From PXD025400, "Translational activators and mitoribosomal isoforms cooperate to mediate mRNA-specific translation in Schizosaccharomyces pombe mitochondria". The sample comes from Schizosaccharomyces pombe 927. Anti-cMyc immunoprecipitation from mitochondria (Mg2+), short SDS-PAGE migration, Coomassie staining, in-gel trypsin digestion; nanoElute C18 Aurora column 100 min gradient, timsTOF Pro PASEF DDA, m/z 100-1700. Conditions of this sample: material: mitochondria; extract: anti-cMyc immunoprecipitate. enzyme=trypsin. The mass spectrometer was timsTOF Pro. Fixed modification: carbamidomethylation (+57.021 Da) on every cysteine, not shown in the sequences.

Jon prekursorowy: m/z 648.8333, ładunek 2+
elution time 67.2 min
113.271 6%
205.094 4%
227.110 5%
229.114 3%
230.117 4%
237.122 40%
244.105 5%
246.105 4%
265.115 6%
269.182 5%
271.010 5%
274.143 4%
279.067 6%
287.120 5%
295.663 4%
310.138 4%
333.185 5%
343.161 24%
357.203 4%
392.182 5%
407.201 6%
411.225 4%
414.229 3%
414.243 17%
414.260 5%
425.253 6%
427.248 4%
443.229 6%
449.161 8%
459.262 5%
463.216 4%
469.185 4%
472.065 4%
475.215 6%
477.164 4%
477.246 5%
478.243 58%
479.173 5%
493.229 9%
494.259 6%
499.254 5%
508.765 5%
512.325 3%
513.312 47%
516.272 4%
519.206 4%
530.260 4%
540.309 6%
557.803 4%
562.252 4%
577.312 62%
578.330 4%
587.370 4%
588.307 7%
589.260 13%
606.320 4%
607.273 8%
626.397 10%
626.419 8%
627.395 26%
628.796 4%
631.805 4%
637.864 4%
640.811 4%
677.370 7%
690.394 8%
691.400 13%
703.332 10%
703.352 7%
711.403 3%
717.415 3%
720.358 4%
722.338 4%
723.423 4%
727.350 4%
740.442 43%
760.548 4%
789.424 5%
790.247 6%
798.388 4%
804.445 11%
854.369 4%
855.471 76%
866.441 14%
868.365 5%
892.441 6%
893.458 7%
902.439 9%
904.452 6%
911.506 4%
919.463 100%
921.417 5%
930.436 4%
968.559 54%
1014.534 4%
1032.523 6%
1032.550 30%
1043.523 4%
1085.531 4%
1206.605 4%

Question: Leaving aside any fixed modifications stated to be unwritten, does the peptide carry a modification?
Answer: Yes, this peptide carries oxidation on M10.

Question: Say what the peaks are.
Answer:
  237.12 a2
  265.12 b2
  343.16 IDN internal
  392.18 YID internal
  414.24 y4-CH4SO
  475.22 b4-H2O
  478.24 y4
  493.23 b4
  513.31 y5-CH4SO
  577.31 y5
  589.26 b5-H2O
  607.27 b5
  626.40 y6-CH4SO
  690.39 y6
  703.33 b6-NH3
  720.36 b6
  740.44 y7-CH4SO
  804.45 y7
  855.47 y8-CH4SO
  902.44 y8-NH3
  919.46 y8
  1014.53 y9-H2O
  1032.55 y9

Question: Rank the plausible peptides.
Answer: TYIDNLVGVM(+15.99)R (very strong)